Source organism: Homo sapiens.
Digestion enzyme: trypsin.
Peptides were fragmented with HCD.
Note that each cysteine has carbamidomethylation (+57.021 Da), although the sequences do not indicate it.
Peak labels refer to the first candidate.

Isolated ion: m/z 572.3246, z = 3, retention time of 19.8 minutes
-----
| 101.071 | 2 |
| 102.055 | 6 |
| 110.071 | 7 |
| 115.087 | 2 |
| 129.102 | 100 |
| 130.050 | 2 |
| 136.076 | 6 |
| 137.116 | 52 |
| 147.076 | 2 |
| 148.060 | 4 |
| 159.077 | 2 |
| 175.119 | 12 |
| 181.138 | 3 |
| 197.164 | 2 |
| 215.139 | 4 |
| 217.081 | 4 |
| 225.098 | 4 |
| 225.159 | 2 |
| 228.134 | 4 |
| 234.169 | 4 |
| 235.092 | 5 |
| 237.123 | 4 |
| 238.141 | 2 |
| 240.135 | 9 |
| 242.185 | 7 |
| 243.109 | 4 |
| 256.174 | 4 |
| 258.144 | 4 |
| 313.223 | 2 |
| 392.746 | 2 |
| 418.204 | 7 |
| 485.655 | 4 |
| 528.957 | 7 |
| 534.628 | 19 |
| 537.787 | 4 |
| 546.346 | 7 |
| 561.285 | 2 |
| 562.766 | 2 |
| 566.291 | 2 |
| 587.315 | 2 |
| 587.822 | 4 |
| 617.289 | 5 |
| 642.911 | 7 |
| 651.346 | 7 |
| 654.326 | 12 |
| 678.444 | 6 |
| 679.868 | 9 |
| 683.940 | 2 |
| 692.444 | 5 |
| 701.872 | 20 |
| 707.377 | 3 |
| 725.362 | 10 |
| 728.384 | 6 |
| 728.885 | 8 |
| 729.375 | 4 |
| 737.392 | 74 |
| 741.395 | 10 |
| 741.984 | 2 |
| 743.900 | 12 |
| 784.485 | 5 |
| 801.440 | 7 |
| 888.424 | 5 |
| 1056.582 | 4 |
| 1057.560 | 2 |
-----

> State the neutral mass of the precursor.
With 1.00728 as the proton mass, (m/z − 1.00728) × 3 = 1713.952 Da.

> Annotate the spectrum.
175.12 y1+
418.20 y3+
537.79 y9++
587.32 y10++
651.35 y11++
701.87 y12++
737.39 y13++
801.44 y14++
534.63 y14+++
242.19 b2+
313.22 b3+
728.38 y13-H2O++
728.89 y13-NH3++
225.16 b2-NH3+
101.07 imm(Q)
102.06 imm(E)

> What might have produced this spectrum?
LKATQVSKGIRDNER
Est. probability: 0.99